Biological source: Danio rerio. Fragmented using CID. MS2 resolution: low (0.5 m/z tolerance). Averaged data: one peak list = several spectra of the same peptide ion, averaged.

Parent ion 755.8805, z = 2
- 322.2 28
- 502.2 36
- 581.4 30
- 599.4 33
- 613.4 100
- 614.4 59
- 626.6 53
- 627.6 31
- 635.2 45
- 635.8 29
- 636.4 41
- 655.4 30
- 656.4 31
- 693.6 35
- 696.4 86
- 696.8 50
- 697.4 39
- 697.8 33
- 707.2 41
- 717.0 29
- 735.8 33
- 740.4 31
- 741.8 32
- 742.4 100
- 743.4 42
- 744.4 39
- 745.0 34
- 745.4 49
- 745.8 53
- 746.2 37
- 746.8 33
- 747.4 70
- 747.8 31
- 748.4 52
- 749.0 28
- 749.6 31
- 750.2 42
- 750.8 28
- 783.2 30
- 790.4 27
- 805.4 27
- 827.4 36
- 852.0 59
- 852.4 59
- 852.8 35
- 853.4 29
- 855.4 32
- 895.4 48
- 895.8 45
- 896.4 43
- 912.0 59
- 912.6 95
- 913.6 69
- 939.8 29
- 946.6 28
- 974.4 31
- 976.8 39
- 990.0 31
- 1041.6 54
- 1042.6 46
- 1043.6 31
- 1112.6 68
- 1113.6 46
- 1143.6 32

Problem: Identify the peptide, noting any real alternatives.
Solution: VEGLAEGLEYQFR - 99%

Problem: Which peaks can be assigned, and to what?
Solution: 322.2 = y2, 581.4 = b6-H2O, 599.4 = b6, 613.4 = y4, 656.4 = b7, 742.4 = y5, 743.4 = y5 13C, 855.4 = y6, 912.6 = y7, 913.6 = y7 13C, 1041.6 = y8, 1112.6 = y9, 1113.6 = y9 13C

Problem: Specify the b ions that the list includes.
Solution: b6 and b7.